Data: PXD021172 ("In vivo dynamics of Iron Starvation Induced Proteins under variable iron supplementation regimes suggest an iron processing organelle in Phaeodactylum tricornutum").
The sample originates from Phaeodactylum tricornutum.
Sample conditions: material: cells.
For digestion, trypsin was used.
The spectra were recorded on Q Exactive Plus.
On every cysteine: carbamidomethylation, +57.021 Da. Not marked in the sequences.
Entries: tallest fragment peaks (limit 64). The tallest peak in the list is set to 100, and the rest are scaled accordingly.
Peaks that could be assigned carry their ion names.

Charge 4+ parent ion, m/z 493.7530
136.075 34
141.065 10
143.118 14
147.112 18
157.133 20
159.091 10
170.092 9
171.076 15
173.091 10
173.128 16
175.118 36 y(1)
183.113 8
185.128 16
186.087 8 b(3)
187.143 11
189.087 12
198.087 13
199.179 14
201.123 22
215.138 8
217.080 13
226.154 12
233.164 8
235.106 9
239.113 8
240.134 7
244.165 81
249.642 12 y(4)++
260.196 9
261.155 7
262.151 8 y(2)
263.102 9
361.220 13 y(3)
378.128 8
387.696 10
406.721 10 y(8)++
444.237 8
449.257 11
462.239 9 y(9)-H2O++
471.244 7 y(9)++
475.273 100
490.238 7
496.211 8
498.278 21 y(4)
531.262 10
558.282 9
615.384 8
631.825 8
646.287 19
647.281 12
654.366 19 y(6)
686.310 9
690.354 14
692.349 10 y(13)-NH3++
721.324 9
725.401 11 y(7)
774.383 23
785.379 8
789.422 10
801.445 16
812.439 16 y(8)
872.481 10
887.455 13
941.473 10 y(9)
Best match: GGAEEKFQALESAGVHVSR 0.99
PTMs: none; Calculated mass: 1970.9810 Da; Share of listed intensity explained: 20%; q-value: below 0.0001; From protein: Succinate--CoA ligase [ADP-forming] subunit alpha, mitochondrial (SCS-alpha, B7G0K7); Precursor neutral mass: 1970.983 Da; Order not fixed by the main ion series: G1-A3, E4-L10, G14-V15